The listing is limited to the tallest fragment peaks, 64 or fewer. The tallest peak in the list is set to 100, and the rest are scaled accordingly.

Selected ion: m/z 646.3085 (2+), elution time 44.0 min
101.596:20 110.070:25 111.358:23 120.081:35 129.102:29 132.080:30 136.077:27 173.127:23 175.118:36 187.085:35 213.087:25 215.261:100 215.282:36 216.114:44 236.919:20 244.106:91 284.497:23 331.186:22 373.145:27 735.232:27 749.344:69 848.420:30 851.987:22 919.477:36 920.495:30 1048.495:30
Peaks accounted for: 175.118 is y1+, 216.114 is a2+, 244.106 is b2+, 373.145 is b3+, 749.344 is y6+, 848.420 is y7+, 919.477 is y8+, 1048.495 is y9+
Proposed peptide: GWEAVTEC(cam)AIR
Confidence in the match: 0.90
Lower-ranked matches: none
Mods: carbamidomethylation on C8; Calculated mass: 1290.6027 Da; Error: -0.2 ppm; Share of listed intensity explained: 40%; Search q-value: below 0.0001; From protein: Uracil-DNA glycosylase (ung, P9WFQ9); Protein positions: 144-154; Protein's organism: Mycobacterium tuberculosis

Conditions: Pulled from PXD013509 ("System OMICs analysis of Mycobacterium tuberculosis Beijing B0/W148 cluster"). The sample was sourced from Mycobacterium tuberculosis. Sample conditions: material: cells; medium: Middlebrook 7H9 with OADC; extract: whole-cell lysate, in-gel trypsin digest. Proteins were subjected to digestion with trypsin. The experiment used Q Exactive as its mass spectrometer.